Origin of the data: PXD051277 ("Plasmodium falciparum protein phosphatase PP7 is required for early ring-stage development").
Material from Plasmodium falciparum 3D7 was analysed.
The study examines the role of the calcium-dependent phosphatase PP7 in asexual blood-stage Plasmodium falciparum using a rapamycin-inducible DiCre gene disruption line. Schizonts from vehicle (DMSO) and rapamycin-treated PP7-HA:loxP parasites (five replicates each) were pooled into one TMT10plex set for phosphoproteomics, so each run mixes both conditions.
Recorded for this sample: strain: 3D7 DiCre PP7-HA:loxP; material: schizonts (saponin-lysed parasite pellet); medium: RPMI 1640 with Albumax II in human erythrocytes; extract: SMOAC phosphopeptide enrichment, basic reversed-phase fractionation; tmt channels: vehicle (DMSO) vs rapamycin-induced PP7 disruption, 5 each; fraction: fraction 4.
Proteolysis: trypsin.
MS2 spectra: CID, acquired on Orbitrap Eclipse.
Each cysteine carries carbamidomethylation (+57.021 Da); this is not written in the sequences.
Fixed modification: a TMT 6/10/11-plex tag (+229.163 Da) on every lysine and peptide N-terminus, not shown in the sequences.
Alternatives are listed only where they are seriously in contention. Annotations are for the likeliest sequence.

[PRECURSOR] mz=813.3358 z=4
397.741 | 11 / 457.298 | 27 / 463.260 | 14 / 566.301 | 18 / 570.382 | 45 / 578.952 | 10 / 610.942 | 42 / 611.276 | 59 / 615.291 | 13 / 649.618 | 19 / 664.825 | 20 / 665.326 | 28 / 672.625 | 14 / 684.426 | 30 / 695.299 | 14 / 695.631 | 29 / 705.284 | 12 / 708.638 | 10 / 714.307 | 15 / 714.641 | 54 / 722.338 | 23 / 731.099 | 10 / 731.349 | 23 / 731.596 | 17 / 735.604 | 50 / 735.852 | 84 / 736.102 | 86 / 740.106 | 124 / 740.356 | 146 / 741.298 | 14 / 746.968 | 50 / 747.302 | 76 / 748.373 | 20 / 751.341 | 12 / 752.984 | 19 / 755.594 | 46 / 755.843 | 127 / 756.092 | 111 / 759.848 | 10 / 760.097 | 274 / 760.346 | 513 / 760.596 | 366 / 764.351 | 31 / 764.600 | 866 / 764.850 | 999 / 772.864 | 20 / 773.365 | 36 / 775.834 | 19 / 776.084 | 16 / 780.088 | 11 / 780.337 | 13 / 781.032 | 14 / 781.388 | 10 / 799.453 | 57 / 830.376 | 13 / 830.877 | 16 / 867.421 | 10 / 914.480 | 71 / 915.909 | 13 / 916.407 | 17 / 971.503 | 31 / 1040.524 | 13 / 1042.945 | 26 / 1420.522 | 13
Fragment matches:
y4^2+ 397.741
b2 457.298
y5^2+ 463.260
y7-H3PO4^2+ 566.301
b3 570.382
y13^3+ 610.942
y13^3+ isotope 611.276
y7^2+ 615.291
y8^2+ 664.825
y8^2+ isotope 665.326
b4 684.426
y9^2+ 722.338
y10-NH3^2+ 764.351
y10^2+ 772.864
y10^2+ isotope 773.365
y11-H3PO4^2+ 781.388
b5 799.453
y11^2+ 830.376
y11^2+ isotope 830.877
b6 914.480
y13^2+ 915.909
y13^2+ isotope 916.407
b7 971.503
b8-H3PO4 1040.524
b10 1420.522
Putative peptide: NILNDDGS(ph)S(ph)DGNDTDVHS(ph)MFDRK (confidence 90%)
PTMs: phosphorylation on S8, phosphorylation on S9 and phosphorylation on S18; Theoretical neutral mass: 3249.3130 Da; Precursor error: +0.3 ppm; Source protein: cAMP-dependent protein kinase regulatory subunit (PF3D7_1223100, Q7KQK0); Position in protein: 106-128; Species: Plasmodium falciparum; Order not fixed by the main ion series: N1-I2, S8-D10, G11-N12, H17-S18, F20-K23